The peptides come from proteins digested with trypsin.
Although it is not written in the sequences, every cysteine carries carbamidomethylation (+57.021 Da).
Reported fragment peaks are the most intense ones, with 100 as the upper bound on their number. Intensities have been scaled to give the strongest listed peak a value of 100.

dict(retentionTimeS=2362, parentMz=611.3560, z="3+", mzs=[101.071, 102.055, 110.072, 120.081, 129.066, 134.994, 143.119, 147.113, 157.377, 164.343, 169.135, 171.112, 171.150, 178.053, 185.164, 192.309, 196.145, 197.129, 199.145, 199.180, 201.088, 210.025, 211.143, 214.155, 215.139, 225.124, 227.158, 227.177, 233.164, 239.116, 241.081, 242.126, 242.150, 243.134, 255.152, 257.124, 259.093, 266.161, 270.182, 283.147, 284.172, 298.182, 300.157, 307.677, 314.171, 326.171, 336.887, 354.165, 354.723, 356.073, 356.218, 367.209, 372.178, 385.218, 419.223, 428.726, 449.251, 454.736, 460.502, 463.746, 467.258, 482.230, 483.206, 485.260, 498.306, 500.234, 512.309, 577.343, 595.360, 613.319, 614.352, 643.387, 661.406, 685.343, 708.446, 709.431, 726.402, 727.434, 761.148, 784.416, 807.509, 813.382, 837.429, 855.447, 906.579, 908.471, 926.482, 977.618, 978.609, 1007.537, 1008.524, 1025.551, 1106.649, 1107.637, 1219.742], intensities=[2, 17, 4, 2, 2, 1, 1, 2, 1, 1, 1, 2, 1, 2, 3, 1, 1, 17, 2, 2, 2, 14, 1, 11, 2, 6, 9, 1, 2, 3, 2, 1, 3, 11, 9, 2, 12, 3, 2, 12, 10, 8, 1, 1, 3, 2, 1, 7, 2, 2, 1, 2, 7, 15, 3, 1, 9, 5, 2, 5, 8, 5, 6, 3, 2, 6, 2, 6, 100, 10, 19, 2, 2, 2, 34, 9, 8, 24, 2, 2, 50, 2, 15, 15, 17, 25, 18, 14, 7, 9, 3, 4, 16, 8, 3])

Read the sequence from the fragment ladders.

The neutral mass calculated from the precursor m/z 611.3560 and charge 3+ is 1831.046 Da.

The y-ion series, read from the C-terminus, with a start of 19.018 (water plus a proton):
y1 147.113: +128.095 = K
y2 284.172: +137.059 = H
y3 385.218: +101.046 = T
y4 498.306: +113.088 = L/I
y5 595.360: +97.054 = P
y6 708.446: +113.086 = L/I
y7 807.509: +99.063 = V
y8 906.579: +99.070 = V
y9 977.618: +71.039 = A
y10 1106.649: +129.031 = E
y11 1219.742: +113.093 = L/I
Beyond the last y ion, up to the whole peptide (MH+): 612.31 = a gap, left open

b ladder from the N-terminus, baseline proton = 1.007:
b2 242.150: +241.143 = a gap that could be L/I + Q
b4 500.234: +258.084 = perhaps E + E
b5 613.319: +113.085 = L/I
b6 726.402: +113.083 = L/I
b7 855.447: +129.045 = E
b8 926.482: +71.035 = A
b9 1025.551: +99.069 = V

Result: <gap 241.143><gap 258.084>LLEAVVLPLTHK, incomplete where a mass is shown. Each L may be isoleucine.

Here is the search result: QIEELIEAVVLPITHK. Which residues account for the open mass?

Gap 241.143 -> QI (241.143)
Gap 258.084 -> EE (258.085)
Peptide mass: 1831.046 Da (calculated).

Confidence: near certain, 99%
What each peak is: y1+ = 147.113; y2+ = 284.172; y3+ = 385.218; y4+ = 498.306; y5+ = 595.360; y5++ = 298.182; y6+ = 708.446; y6++ = 354.723; y7+ = 807.509; y8+ = 906.579; y9+ = 977.618; y10+ = 1106.649; y11+ = 1219.742; b2+ = 242.150; b4+ = 500.234; b5+ = 613.319; b6+ = 726.402; b7+ = 855.447; b8+ = 926.482; b9+ = 1025.551; y2-H2O+ = 266.161; y3-H2O+ = 367.209; y5-H2O+ = 577.343; b2-NH3+ = 225.124; b3-NH3+ = 354.165; b4-H2O+ = 482.230; b4-NH3+ = 483.206; b7-H2O+ = 837.429; b8-H2O+ = 908.471; b9-H2O+ = 1007.537; b9-NH3+ = 1008.524; a1+ = 101.071; a2+ = 214.155; internal AV-CO = 143.119; internal AV = 171.112; internal VV-CO = 171.150; internal IT-H2O = 197.129; internal VV = 199.145; internal LI-CO = 199.180; internal EA = 201.088; internal LP = 211.143; internal IT = 215.139; internal LI = 227.177; internal TH = 239.116; internal EE-H2O = 241.081; internal IE = 243.134; internal EE = 259.093; internal AVV = 270.182; internal EAV = 300.157; internal IEA = 314.171; internal ELI = 356.218; internal IEE = 372.178; internal PITH = 449.251; internal IEEL = 485.260; immonium E = 102.055; immonium H = 110.072